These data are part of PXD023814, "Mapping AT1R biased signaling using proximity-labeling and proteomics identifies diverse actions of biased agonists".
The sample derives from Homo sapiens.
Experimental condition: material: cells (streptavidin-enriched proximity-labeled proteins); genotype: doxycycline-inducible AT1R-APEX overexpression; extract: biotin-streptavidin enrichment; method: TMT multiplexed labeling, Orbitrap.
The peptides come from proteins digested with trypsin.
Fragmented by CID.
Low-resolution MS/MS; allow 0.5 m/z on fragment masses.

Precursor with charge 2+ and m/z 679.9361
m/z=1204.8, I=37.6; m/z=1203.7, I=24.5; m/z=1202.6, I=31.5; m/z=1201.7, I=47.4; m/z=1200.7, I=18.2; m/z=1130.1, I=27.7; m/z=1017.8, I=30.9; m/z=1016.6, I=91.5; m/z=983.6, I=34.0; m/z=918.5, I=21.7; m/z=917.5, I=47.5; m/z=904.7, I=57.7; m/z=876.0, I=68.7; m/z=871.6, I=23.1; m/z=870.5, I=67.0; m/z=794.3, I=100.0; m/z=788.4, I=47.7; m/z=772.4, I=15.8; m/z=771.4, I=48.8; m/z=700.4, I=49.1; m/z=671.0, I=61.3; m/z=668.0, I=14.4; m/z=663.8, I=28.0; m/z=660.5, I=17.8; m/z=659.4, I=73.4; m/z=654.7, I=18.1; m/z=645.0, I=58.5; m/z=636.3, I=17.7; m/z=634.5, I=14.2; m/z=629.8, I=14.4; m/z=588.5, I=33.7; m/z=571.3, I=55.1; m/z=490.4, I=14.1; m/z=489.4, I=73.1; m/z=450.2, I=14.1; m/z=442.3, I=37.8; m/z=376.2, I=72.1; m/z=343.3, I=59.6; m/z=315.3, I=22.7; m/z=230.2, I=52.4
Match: [TMT6plex]-IVEEAVLK[TMT6plex], probability 98%
Modified residues: a TMT 6/10/11-plex tag on the N-terminus and a TMT 6/10/11-plex tag on K8 | Elemental formula: C57[13C]8H113N11[15N]2O17 | Calculated mass: 1357.8586 Da | Precursor error: -0.7 ppm | Intensity explained: 62% | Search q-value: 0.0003 | Measured neutral mass: 1357.858 Da | Residues the ladder does not order: none
Interpreted peaks:
376.2  y_1
489.4  y_2
588.5  y_3
659.4  y_4
788.4  y_5
917.5  y_6
1016.6  y_7
343.3  b_1
442.3  b_2
571.3  b_3
700.4  b_4
771.4  b_5
870.5  b_6
983.6  b_7
450.2  y_6-H2O²⁺
315.3  a_1
671.0  precursor-H2O²⁺
490.4  y_2 isotope
660.5  y_4 isotope
772.4  b_5 isotope
871.6  b_6 isotope
918.5  y_6 isotope
1017.8  y_7 isotope